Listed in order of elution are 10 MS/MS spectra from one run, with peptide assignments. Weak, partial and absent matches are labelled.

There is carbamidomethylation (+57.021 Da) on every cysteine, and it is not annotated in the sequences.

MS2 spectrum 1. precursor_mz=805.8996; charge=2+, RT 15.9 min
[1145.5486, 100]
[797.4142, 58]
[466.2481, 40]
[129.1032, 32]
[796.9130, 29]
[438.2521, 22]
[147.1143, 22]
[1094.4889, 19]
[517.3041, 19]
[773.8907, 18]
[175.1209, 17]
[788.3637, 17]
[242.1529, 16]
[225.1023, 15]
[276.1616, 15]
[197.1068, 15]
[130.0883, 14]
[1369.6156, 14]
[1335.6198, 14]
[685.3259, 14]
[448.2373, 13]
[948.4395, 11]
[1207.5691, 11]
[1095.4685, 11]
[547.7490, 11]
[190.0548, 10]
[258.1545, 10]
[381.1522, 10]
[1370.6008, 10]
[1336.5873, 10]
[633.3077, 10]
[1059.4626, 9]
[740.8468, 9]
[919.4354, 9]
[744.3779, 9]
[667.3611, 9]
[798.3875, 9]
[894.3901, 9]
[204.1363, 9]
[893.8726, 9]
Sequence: IQSHPESAEDLQEK
Chance of being right: 0.99
Elemental formula: C67H107N19O27; Calculated monoisotopic mass: 1609.7584 Da; Cleavages seen: 7 of 13; Observed mass: 1609.785 Da; Cleavage: one end was not made by the enzyme
Fragment ions: [(147.1143, "y1"), (276.1616, "y2"), (517.3041, "y4"), (919.4354, "y8"), (1145.5486, "y10"), (1369.6156, "y12"), (685.3259, "y12^2"), (242.1529, "b2"), (466.2481, "b4"), (1094.4889, "b10"), (547.7490, "b10^2"), (1207.5691, "b11"), (1335.6198, "b12"), (129.1032, "y1-18"), (130.0883, "y1-17"), (740.8468, "y13-17^2"), (448.2373, "b4-18"), (438.2521, "a4"), (197.1068, "internal SH-28"), (225.1023, "internal SH")]

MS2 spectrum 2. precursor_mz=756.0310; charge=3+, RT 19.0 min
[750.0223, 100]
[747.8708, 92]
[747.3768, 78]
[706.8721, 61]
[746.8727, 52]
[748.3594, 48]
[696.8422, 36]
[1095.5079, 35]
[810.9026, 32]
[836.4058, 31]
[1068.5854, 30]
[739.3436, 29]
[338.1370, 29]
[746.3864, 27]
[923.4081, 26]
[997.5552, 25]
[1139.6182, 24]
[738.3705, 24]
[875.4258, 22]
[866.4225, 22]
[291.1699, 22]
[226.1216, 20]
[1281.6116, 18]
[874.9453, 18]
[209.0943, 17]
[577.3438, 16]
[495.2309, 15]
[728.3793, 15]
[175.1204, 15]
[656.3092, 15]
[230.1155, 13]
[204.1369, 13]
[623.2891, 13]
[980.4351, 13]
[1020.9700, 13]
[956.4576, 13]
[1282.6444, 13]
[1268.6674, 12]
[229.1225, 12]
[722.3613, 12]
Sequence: QPEYQEVSTEEQREEISGK
Chance of being right: 0.90
Elemental formula: C94H148N26O39; Calculated monoisotopic mass: 2265.0397 Da; Cleavages seen: 6 of 18; Observed mass: 2265.071 Da; Cleavage: one end was not made by the enzyme
Fragment ions: [(204.1369, "y2"), (291.1699, "y3"), (696.8422, "y12^2"), (810.9026, "y14^2"), (956.4576, "y16^2"), (226.1216, "b2"), (866.4225, "y15-17^2"), (209.0943, "b2-17"), (338.1370, "b3-17"), (923.4081, "b15-17^2"), (750.0223, "precursor-18^3")]

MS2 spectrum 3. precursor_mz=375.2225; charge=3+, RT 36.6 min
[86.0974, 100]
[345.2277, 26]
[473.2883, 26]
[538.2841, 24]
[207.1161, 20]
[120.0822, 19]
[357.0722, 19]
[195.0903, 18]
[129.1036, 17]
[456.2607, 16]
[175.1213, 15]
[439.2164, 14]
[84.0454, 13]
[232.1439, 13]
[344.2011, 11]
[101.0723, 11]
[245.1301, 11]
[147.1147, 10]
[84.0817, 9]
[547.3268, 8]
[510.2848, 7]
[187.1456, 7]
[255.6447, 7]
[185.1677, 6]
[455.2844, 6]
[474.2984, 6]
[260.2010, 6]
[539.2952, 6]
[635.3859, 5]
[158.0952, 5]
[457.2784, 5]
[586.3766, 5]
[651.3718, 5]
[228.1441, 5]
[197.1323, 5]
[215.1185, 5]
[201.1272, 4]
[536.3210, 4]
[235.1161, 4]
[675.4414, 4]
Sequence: GHPFVIQLGR
Chance of being right: 0.99
Elemental formula: C52H82N16O12; Calculated monoisotopic mass: 1122.6298 Da; Cleavages seen: 7 of 9; Observed mass: 1122.646 Da; Cleavage: one end was not made by the enzyme
Fragment ions: [(175.1213, "y1"), (232.1439, "y2"), (345.2277, "y3"), (473.2883, "y4"), (586.3766, "y5"), (195.0903, "b2"), (439.2164, "b4"), (538.2841, "b5"), (651.3718, "b6"), (158.0952, "y1-17"), (215.1185, "y2-17"), (456.2607, "y4-17"), (245.1301, "internal PF"), (344.2011, "internal PFV"), (84.0454, "imm. Q-17"), (86.0974, "imm. L/I"), (101.0723, "imm. Q"), (120.0822, "imm. F")]

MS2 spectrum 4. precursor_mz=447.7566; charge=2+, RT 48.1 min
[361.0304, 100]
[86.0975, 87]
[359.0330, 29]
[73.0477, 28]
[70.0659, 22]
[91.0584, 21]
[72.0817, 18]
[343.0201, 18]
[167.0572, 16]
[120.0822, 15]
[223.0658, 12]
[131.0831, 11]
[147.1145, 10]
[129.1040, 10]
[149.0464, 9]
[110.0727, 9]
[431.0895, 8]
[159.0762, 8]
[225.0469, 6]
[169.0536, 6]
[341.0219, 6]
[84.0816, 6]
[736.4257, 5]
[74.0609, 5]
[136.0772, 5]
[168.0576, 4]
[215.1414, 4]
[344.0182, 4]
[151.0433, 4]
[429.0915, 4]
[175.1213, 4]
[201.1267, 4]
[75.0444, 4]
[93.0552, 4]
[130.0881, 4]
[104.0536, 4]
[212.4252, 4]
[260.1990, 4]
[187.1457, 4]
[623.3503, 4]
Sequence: SALESFLK
Chance of being right: 0.55
Could also be: other (0.45)
Observed mass: 893.499 Da
Fragment ions: [(147.1145, "y1"), (260.1990, "y2"), (623.3503, "y5"), (736.4257, "y6"), (159.0762, "b2"), (129.1040, "y1-18"), (130.0881, "y1-17"), (131.0831, "a2"), (84.0816, "imm. K-17"), (86.0975, "imm. L/I"), (120.0822, "imm. F")]

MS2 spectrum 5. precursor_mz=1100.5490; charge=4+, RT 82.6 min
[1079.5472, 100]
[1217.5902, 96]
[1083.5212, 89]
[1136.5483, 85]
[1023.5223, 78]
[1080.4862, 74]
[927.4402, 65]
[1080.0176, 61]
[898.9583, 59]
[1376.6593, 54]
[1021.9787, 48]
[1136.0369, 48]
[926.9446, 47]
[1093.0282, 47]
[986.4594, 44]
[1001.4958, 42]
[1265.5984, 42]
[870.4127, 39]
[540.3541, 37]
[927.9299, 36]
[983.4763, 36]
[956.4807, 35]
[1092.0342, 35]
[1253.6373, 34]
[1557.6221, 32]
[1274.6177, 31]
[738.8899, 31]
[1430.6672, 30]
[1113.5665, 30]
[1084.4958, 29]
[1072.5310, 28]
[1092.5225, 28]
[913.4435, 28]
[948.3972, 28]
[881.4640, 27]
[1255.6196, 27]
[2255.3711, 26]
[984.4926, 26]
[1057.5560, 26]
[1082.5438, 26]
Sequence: IPVDASKPNPNDVEFDNLYLDMN[Deamidated]GIIHPCTHPEDKPAPK
Chance of being right: 0.60
Could also be: other (0.40)
Observed mass: 4398.167 Da
Fragment ions: [(540.3541, "y5"), (881.4640, "y8"), (1376.6593, "y12"), (898.9583, "y16^2"), (956.4807, "y17^2"), (1021.9787, "y18^2"), (1136.0369, "y20^2"), (1217.5902, "y21^2"), (926.9446, "b17^2"), (983.4763, "b18^2"), (1001.4958, "y9-17"), (1265.5984, "y22-17^2"), (927.4402, "b17^2 isotope"), (1136.5483, "y20^2 isotope")]

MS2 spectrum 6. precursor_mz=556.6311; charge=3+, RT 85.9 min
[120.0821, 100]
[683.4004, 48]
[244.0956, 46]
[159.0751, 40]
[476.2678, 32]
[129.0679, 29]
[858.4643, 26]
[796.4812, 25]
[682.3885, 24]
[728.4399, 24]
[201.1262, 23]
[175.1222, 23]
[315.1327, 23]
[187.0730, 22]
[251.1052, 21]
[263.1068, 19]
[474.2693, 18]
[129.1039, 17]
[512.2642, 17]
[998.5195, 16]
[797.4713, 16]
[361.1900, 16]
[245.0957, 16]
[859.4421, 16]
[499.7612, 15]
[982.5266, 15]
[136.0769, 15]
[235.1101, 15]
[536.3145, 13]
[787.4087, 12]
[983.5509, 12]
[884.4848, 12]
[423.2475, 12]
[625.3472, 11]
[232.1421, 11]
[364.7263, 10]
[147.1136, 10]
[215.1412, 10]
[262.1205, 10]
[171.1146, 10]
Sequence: APWTLTPEFLAEHR
Chance of being right: 0.70
Could also be: other (0.30)
Observed mass: 1666.871 Da
Fragment ions: [(175.1222, "y1"), (512.2642, "y4"), (625.3472, "y5"), (998.5195, "y8"), (499.7612, "y8^2"), (120.0821, "imm. F")]

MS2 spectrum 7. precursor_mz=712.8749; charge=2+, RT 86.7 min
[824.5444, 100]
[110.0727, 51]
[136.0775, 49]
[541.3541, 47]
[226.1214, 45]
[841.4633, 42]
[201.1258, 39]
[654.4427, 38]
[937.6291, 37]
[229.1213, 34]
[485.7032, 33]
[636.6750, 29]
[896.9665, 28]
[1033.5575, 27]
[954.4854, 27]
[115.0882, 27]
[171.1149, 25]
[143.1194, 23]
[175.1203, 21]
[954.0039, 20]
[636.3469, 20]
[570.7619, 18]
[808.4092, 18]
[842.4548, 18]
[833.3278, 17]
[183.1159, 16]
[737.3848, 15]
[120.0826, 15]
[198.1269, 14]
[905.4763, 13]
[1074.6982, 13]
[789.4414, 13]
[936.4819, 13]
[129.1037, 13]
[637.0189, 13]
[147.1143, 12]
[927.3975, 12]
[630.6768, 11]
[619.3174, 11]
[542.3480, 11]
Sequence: EVYPFGIVGMANK
Chance of being right: 0.99
Elemental formula: C66H101N15O18S; Calculated monoisotopic mass: 1423.7170 Da; Cleavages seen: 7 of 12; Observed mass: 1423.735 Da; Cleavage: one end was not made by the enzyme
Fragment ions: [(147.1143, "y1"), (619.3174, "y6"), (789.4414, "y8"), (936.4819, "y9"), (1033.5575, "y10"), (229.1213, "b2"), (905.4763, "b8"), (129.1037, "y1-18"), (201.1258, "a2"), (120.0826, "imm. F"), (136.0775, "imm. Y")]

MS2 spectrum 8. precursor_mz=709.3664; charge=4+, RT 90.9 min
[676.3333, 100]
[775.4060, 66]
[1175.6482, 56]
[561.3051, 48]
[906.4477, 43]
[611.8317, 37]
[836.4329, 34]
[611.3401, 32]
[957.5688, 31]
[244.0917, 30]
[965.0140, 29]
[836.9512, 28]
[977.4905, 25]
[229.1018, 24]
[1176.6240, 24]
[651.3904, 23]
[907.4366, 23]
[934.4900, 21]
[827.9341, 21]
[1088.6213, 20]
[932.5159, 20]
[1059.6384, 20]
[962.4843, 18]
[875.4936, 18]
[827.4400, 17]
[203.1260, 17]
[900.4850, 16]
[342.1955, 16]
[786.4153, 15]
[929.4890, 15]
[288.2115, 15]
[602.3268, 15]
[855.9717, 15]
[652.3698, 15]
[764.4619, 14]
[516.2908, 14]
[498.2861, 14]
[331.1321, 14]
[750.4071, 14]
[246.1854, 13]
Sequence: PMLGVIHKPFSEYTAWAMVDGGSNVK
Chance of being right: 0.90
Elemental formula: C129H196N32O36S2; Calculated monoisotopic mass: 2833.3931 Da; Cleavages seen: 11 of 25; Observed mass: 2833.436 Da
Fragment ions: [(246.1854, "y2"), (561.3051, "y6"), (676.3333, "y7"), (775.4060, "y8"), (906.4477, "y9"), (977.4905, "y10"), (229.1018, "b2"), (342.1955, "b3"), (498.2861, "b5"), (750.4071, "b13^2"), (836.4329, "b15^2"), (929.4890, "b16^2"), (965.0140, "b17^2"), (827.4400, "b15-18^2"), (827.9341, "b15-17^2")]

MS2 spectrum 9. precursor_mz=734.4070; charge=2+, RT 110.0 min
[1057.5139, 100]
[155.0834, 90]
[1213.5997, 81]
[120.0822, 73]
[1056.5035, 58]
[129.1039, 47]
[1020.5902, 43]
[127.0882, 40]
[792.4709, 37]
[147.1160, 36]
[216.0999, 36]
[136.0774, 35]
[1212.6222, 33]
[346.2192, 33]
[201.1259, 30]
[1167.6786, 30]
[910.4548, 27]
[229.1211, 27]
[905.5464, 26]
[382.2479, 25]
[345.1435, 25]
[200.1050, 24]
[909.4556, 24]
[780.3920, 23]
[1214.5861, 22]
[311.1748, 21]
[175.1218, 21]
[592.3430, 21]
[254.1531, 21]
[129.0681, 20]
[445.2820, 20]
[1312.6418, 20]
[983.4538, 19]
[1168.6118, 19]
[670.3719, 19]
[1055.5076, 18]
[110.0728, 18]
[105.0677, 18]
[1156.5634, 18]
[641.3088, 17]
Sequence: AGATFDLSLFVAQK
Chance of being right: 0.99
Elemental formula: C68H106N16O20; Calculated monoisotopic mass: 1466.7769 Da; Cleavages seen: 8 of 13; Observed mass: 1466.799 Da; Cleavage: one end was not made by the enzyme
Fragment ions: [(147.1160, "y1"), (445.2820, "y4"), (592.3430, "y5"), (792.4709, "y7"), (905.5464, "y8"), (1020.5902, "y9"), (670.3719, "y12^2"), (129.0681, "b2"), (200.1050, "b3"), (129.1039, "y1-18"), (120.0822, "imm. F")]

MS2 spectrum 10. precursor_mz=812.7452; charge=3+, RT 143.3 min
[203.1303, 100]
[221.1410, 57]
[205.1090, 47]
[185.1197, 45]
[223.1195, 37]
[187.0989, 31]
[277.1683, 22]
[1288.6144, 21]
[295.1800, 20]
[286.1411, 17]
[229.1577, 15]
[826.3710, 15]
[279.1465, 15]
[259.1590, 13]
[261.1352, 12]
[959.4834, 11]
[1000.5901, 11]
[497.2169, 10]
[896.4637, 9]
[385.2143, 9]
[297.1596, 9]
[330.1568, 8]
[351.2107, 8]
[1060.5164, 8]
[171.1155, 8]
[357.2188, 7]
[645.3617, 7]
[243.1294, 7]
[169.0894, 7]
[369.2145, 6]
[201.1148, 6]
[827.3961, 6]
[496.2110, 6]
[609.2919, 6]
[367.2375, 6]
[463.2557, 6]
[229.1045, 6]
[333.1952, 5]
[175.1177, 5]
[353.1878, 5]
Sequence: AVDVLSELSYAPMTPDHFPSLF
Chance of being right: 0.90
Elemental formula: C113H166N24O34S; Calculated monoisotopic mass: 2435.1719 Da; Cleavages seen: 7 of 21; Observed mass: 2435.214 Da; Cleavage: one end was not made by the enzyme
Fragment ions: [(463.2557, "y4"), (959.4834, "y8"), (1060.5164, "y9"), (1288.6144, "y11"), (171.1155, "b2"), (286.1411, "b3"), (385.2143, "b4"), (896.4637, "b9-18"), (357.2188, "a4")]

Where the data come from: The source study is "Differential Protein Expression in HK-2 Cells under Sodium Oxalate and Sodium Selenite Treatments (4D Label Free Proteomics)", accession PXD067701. The material is from Homo sapiens. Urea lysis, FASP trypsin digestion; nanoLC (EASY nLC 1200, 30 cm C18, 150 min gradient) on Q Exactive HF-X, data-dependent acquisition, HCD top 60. Sample details: strain: HK-2; material: cells. enzyme=trypsin. Note that fragmentation was by HCD.